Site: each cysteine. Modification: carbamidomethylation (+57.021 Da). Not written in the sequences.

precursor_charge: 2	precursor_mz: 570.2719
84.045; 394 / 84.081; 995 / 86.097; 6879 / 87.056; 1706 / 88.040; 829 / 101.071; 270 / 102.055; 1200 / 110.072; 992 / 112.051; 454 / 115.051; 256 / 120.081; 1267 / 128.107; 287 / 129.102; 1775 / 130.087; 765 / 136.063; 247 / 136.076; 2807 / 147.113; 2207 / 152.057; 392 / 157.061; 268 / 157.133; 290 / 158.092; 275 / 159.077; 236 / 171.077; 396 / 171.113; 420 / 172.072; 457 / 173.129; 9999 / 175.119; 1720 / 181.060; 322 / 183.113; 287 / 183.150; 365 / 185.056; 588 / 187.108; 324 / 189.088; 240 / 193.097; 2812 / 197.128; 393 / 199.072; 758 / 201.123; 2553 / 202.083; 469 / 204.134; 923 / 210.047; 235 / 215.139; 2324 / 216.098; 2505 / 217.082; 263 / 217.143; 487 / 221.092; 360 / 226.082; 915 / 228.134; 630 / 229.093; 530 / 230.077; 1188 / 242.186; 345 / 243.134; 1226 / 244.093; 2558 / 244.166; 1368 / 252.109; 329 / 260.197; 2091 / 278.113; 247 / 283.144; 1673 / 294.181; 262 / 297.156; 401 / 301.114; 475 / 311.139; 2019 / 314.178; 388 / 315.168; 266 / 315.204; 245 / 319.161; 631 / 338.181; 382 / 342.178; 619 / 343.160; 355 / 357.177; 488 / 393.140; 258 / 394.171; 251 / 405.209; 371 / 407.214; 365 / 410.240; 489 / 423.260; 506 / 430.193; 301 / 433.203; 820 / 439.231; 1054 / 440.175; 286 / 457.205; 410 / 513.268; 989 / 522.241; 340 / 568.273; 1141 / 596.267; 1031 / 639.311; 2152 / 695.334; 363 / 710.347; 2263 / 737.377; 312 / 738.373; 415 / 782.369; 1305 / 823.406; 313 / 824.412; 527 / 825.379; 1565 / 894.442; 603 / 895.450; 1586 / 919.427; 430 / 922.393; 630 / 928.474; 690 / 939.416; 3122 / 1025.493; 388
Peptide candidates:
1. SLNDAAETYR, 0.99
Cleavages seen: 8 of 9 | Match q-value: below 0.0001 | Protein: Endophilin-A homolog (unc-57, B1V8A0) | Order taken from the database: S1-L2
Ions assigned:
  175.12 y1
  338.18 y2
  439.23 y3
  568.27 y4
  639.31 y5
  710.35 y6
  825.38 y7
  939.42 y8
  201.12 b2
  315.17 b3
  430.19 b4
  158.09 y1-NH3
  922.39 y8-NH3
  183.11 b2-H2O
  297.16 b3-H2O
  173.13 a2
  301.11 int NDA
  343.16 int LND
  84.05 imm(E-H2O)
  86.10 imm(L/I)
  87.06 imm(N)
  88.04 imm(D)
  102.06 imm(E)
  136.08 imm(Y)

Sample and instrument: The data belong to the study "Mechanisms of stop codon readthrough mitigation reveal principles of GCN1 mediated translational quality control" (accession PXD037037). Species in the dataset: Caenorhabditis elegans and Homo sapiens. The protein sample was treated with trypsin for digestion. Instrument: Q Exactive HF; fragmentation: HCD.